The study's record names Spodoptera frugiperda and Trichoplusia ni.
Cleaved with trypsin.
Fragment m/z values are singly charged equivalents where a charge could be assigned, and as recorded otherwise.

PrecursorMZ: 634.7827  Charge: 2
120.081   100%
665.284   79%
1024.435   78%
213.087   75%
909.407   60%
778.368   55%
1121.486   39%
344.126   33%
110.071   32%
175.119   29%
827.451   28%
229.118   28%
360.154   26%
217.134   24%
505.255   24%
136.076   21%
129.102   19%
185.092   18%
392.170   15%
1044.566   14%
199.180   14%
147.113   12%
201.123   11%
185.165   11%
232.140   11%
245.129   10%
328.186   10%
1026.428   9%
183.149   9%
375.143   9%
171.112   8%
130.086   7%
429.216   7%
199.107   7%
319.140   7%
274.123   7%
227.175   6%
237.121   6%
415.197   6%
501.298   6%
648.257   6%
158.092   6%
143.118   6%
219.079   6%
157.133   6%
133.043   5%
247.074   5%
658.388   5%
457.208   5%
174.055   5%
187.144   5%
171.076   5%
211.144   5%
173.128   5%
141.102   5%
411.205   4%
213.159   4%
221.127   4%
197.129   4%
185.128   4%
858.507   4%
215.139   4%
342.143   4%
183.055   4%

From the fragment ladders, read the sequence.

The precursor is at m/z 634.7827, its charge is 2+, and its neutral mass is 1267.551 Da.

Reading from the C-terminal end, the y series starts at water plus a proton (19.018):
y1 175.119: +156.101 = R
y2 232.140: +57.021 = G
y3 392.170: +160.030 = C(+57.02)
y4 505.255: +113.085 = L/I
y5 665.284: +160.029 = C(+57.02)
y6 778.368: +113.084 = L/I
y7 909.407: +131.039 = M
y8 1024.435: +115.028 = D
y9 1121.486: +97.051 = P
From the last y ion up to MH+: 147.07 = F

We read the b series from the N-terminus, starting from a proton (1.007):
b2 245.129: +244.122 = tentatively F + P, or L/I + M, order unknown
b3 360.154: +115.025 = D

The peptide assignment is FPDMLC[Carbamidomethyl]LC[Carbamidomethyl]GR, for which the calculated mass is 1267.551 Da. These steps cannot tell L from I.

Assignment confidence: 99%
Peak labels: {"120.081": "immonium F", "133.043": "immonium C(cam)", "158.092": "y1-NH3", "175.119": "y1", "185.092": "PD-CO internal", "213.087": "PD internal", "217.134": "a2", "219.079": "DM-CO internal", "232.140": "y2", "245.129": "b2", "247.074": "DM internal", "274.123": "LC[Carbamidomethyl] internal", "342.143": "b3-H2O", "344.126": "PDM internal", "360.154": "b3", "375.143": "y3-NH3", "392.170": "y3", "457.208": "PDML internal", "505.255": "y4", "648.257": "y5-NH3", "665.284": "y5", "778.368": "y6", "909.407": "y7", "1024.435": "y8", "1121.486": "y9"}